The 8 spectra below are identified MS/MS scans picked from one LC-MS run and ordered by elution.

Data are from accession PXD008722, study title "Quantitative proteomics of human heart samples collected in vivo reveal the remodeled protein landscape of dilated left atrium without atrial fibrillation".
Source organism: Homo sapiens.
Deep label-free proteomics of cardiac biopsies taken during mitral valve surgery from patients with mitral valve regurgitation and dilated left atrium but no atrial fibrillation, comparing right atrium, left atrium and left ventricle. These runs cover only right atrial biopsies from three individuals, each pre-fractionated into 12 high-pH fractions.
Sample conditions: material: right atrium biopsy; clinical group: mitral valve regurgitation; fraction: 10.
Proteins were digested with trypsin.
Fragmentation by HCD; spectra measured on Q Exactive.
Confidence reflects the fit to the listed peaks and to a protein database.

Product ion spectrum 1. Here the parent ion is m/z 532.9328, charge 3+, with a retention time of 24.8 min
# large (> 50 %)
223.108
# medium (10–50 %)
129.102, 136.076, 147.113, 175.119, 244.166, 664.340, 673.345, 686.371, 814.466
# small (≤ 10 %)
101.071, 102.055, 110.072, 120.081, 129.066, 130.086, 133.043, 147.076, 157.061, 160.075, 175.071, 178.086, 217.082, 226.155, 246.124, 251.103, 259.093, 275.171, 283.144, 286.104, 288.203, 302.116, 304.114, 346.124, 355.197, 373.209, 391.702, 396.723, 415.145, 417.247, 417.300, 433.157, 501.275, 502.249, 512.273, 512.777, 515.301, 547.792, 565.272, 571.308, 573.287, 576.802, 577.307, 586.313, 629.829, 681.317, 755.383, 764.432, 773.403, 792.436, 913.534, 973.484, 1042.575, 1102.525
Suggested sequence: SYSSEEVKLAEEPK isolated at M+1
P(correct): 99%
Assignments:
ion	m/z
y1	147.113
y2	244.166
y3	373.209
y4	502.249
y5	573.287
y6	686.371
y7	814.466
y8	913.534
y9	1042.575
y10 2+	586.313
y11 2+	629.829
y12 2+	673.345
b2	251.103
y1-H2O	129.102
y1-NH3	130.086
y2-H2O	226.155
y3-H2O	355.197
y10-H2O 2+	577.307
y12-H2O 2+	664.340
a2	223.108
internal-SS-CO	147.076
internal-SS-H2O	157.061
internal-SS	175.071
internal-SE	217.082
internal-EE	259.093
internal-SSE-H2O	286.104
internal-SSE	304.114
internal-SEE	346.124
internal-SSEE	433.157
immonium E	102.055
immonium Y	136.076

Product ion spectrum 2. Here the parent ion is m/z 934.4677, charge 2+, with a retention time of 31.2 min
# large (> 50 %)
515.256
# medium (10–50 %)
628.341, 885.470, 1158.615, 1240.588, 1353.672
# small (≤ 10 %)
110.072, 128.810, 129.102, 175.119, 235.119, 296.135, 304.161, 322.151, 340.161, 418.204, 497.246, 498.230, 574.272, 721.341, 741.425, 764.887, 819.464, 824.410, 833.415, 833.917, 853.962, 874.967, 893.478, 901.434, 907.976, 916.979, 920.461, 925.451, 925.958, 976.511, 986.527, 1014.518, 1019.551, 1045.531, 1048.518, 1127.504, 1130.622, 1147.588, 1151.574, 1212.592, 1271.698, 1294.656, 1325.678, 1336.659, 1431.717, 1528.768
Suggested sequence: TTHPHFVRC[Trioxidation]IIPNER
P(correct): 90%
Assignments:
ion	m/z
y1	175.119
y2	304.161
y3	418.204
y4	515.256
y5	628.341
y6	741.425
y8	1048.518
y9	1147.588
y10	1294.656
y11	1431.717
y12	1528.768
y12 2+	764.887
y13 2+	833.415
b3	340.161
b5	574.272
b6	721.341
b8	976.511
b9	1127.504
b10	1240.588
b11	1353.672
y4-H2O	497.246
y4-NH3	498.230
y13-H2O 2+	824.410
b3-H2O	322.151
a10	1212.592
a11	1325.678
p-H2O 2+	925.451
p-NH3 2+	925.958
internal-HP	235.119
immonium H	110.072
y13 2+ M+1	833.917

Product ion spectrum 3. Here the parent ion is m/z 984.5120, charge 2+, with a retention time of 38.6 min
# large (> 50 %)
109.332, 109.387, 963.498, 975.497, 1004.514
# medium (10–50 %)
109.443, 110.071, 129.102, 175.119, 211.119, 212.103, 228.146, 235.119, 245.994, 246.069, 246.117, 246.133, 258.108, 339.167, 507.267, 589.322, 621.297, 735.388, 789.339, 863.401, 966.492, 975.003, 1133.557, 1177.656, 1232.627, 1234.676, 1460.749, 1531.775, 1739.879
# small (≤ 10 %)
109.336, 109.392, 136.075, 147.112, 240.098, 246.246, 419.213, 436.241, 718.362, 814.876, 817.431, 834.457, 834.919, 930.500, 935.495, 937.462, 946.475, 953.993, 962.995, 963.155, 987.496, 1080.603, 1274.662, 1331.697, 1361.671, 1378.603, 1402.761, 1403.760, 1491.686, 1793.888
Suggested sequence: ARAHGLEVEPSALEQGFR isolated at M+1
P(correct): 99%
Assignments:
ion	m/z
y1	175.119
y4	507.267
y9	1004.514
y10	1133.557
y11	1232.627
y12	1361.671
y14	1531.775
y15 2+	834.919
y16	1739.879
b2	228.146
b4	436.241
b7	735.388
b8	834.457
b9	963.498
b13	1331.697
b14	1460.749
y9-NH3	987.496
b2-NH3	211.119
b4-NH3	419.213
b6-NH3	589.322
b7-NH3	718.362
b8-NH3	817.431
b9-NH3	946.475
p-H2O 2+	975.003
p-NH3 2+	975.497
internal-EQ-H2O	240.098
internal-EQ	258.108
immonium H	110.071

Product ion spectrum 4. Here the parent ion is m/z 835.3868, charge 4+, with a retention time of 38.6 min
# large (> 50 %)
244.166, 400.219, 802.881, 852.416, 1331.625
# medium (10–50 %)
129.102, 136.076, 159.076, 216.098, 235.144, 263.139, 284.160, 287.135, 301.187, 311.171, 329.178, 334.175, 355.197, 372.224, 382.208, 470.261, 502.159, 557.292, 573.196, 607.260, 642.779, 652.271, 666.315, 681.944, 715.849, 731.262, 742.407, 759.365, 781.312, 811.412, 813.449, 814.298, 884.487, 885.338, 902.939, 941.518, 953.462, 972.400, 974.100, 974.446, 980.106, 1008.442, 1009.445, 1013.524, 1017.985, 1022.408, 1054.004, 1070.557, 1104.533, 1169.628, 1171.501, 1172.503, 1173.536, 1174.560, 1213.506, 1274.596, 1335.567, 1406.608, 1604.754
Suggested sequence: SAGLAPDC[Carbamidomethyl]EASATAETTVSSVGTC[Carbamidomethyl]EAAGKSPEPK isolated at M+2
P(correct): 99%
Assignments:
ion	m/z
y2	244.166
y4	470.261
y5	557.292
y7	742.407
y8	813.449
y9	884.487
y10	1013.524
y12	1274.596
y13	1331.625
y13 2+	666.315
y14 2+	715.849
y15 2+	759.365
y16	1604.754
y16 2+	802.881
y17 2+	852.416
y18 2+	902.939
y19 2+	953.462
y20 2+	1017.985
b2	159.076
b3	216.098
b4	329.178
b5	400.219
b10	972.400
y1-H2O	129.102
y3-H2O	355.197
b4-H2O	311.171
b5-H2O	382.208
b13-H2O	1213.506
a4	301.187
a5	372.224
internal-PDC[Carbamidomethyl]E	502.159
internal-PDC[Carbamidomethyl]EA	573.196

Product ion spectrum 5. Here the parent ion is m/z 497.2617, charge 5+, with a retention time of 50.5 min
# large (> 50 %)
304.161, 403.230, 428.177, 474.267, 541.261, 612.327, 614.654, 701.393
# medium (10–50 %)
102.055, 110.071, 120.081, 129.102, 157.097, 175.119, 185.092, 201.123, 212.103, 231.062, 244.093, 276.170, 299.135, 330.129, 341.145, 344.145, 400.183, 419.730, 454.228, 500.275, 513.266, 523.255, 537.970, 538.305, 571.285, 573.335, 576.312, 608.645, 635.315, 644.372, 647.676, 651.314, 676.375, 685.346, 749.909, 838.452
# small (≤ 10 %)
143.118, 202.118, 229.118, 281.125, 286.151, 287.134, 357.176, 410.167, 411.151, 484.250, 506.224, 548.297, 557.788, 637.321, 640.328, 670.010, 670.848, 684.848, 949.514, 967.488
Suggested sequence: SPNELVDDLFKGAKEHGAVAVER isolated at M+1
P(correct): 99%
Assignments:
ion	m/z
y1	175.119
y2	304.161
y3	403.230
y3 2+	202.118
y4	474.267
y5	573.335
y6	644.372
y7	701.393
y8	838.452
y8 2+	419.730
y9	967.488
y9 2+	484.250
y10 2+	548.297
y12 2+	612.327
y13 2+	676.375
y14 2+	749.909
y14 3+	500.275
y15 3+	537.970
y16 3+	576.312
y17 3+	614.654
y18 3+	647.676
b2	185.092
b3	299.135
b4	428.177
b5	541.261
b6	640.328
b19 3+	670.010
y2-H2O	286.151
y2-NH3	287.134
b3-H2O	281.125
b4-H2O	410.167
b4-NH3	411.151
b5-H2O	523.255
b13-H2O 2+	684.848
a2	157.097
a4	400.183
a5	513.266
internal-DL-CO	201.123
internal-PN	212.103
internal-DL	229.118
internal-DD	231.062
internal-NE	244.093
internal-FK	276.170
internal-VDD	330.129
internal-PNE	341.145
internal-DDL	344.145
internal-NEL	357.176
internal-PNEL	454.228
immonium E	102.055
immonium H	110.071
immonium F	120.081
y15 3+ M+1	538.305
b13-H2O 2+ M+1	685.346

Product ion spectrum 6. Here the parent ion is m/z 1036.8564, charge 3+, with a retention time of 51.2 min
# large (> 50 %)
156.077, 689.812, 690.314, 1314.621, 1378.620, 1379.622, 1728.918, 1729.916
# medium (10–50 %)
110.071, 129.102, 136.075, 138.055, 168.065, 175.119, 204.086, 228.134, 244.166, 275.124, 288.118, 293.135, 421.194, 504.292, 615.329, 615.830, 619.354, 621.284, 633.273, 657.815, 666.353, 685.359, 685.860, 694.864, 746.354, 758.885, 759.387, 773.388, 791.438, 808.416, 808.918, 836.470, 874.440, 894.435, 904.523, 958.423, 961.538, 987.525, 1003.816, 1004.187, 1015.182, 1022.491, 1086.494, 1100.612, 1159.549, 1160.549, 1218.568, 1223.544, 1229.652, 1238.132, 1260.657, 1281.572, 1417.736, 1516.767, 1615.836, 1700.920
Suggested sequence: SRIFPGDTILETGEVIPPM[Oxidation]KEFPDQHH isolated at M+2
P(correct): 85%
Other contenders: other (confidence 15%)
Assignments:
ion	m/z
y1	156.077
y2	293.135
y3	421.194
y5	633.273
y10	1281.572
y11	1378.620
y11 2+	689.812
y12 2+	746.354
b4	504.292
b7	773.388
b8	874.440
b9	987.525
b10	1100.612
b11	1229.652
b11 2+	615.329
b14	1516.767
b14 2+	758.885
b15	1615.836
b15 2+	808.416
b16	1728.918
y2-H2O	275.124
y11-CH4SO	1314.621
y11-CH4SO 2+	657.815
b13-H2O 2+	685.359
a16	1700.920
internal-ETG	288.118
immonium H	110.071
b11 2+ M+1	615.830
b13-H2O 2+ M+1	685.860
y11 2+ M+1	690.314
b14 2+ M+1	759.387
b15 2+ M+1	808.918
y11 M+1	1379.622
b16 M+1	1729.916

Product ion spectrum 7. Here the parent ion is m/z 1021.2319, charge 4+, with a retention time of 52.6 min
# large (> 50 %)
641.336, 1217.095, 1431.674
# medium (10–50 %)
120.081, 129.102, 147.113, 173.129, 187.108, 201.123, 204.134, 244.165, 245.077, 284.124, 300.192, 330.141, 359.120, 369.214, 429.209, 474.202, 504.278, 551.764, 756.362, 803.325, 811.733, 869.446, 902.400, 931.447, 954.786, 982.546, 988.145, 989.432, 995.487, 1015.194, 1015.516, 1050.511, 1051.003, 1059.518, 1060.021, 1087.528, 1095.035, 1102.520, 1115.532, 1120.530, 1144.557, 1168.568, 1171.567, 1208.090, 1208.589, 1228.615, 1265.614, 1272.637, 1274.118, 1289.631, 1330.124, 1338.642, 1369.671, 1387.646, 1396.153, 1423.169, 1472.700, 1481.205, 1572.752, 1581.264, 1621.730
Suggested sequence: VSNGAGTM[Oxidation]SVSLVADENPFAQGALKSEDC[Carbamidomethyl]FILDHGKDGK isolated at M+1
P(correct): 90%
Assignments:
ion	m/z
y1	147.113
y2	204.134
y5	504.278
y6	641.336
y7	756.362
y8	869.446
y11	1289.631
y18 2+	995.487
y19 2+	1059.518
y20 2+	1095.035
y21 2+	1168.568
y22 2+	1217.095
y22 3+	811.733
y23 2+	1274.118
y24 2+	1338.642
y25 2+	1396.153
y26 2+	1431.674
y26 3+	954.786
y27 2+	1481.205
y29 2+	1581.264
y30 3+	1087.528
b2	187.108
b5	429.209
b12	1120.530
y1-H2O	129.102
y19-H2O 2+	1050.511
y19-NH3 2+	1051.003
y22-H2O 2+	1208.090
y22-NH3 2+	1208.589
y26-NH3 2+	1423.169
y27-NH3 2+	1472.700
y29-NH3 2+	1572.752
b3-NH3	284.124
b10-H2O	902.400
b11-H2O	989.432
b12-H2O	1102.520
b15-H2O	1387.646
b26-H2O 2+	1265.614
b27-H2O 2+	1330.124
internal-SL-CO	173.129
internal-SL	201.123
internal-DE	245.077
internal-VSL	300.192
internal-SNGA	330.141
internal-DEN	359.120
immonium F	120.081
y19 2+ M+1	1060.021

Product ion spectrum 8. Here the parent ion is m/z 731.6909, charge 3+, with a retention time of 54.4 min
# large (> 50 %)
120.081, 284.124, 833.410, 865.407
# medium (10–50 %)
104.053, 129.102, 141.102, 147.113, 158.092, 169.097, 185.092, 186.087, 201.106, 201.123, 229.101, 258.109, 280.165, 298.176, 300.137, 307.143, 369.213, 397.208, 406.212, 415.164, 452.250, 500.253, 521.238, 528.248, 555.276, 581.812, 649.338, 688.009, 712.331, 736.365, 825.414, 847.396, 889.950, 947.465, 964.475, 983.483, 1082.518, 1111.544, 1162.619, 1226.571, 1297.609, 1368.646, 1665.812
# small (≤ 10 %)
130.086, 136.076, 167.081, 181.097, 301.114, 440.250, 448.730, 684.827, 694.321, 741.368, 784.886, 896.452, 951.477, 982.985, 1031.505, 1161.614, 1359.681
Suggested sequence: MPADLPSLAADFVESKDVC[Carbamidomethyl]K
P(correct): 99%
Assignments:
ion	m/z
y1	147.113
y2	307.143
y3	406.212
y4	521.238
y5	649.338
y6	736.365
y7	865.407
y8	964.475
y9	1111.544
y10	1226.571
y11	1297.609
y12	1368.646
y12 2+	684.827
y13 2+	741.368
y14 2+	784.886
y15	1665.812
y15 2+	833.410
y16 2+	889.950
y17 2+	947.465
y18 2+	982.985
y19 2+	1031.505
y19 3+	688.009
b2	229.101
b3	300.137
b4	415.164
b5	528.248
b7	712.331
b8	825.414
b9	896.452
b11	1082.518
y1-H2O	129.102
y1-NH3	130.086
y7-H2O	847.396
b7-H2O	694.321
a2	201.106
a5	500.253
internal-PA-CO	141.102
internal-PS-H2O	167.081
internal-PA	169.097
internal-PS	185.092
internal-SL	201.123
internal-AAD	258.109
internal-LPS-H2O	280.165
internal-PAD	284.124
internal-LPS	298.176
internal-PSLA	369.213
internal-PADL	397.208
internal-PSLAA	440.250
internal-PSLAAD	555.276
immonium M	104.053
immonium F	120.081
y18 2+ M+1	983.483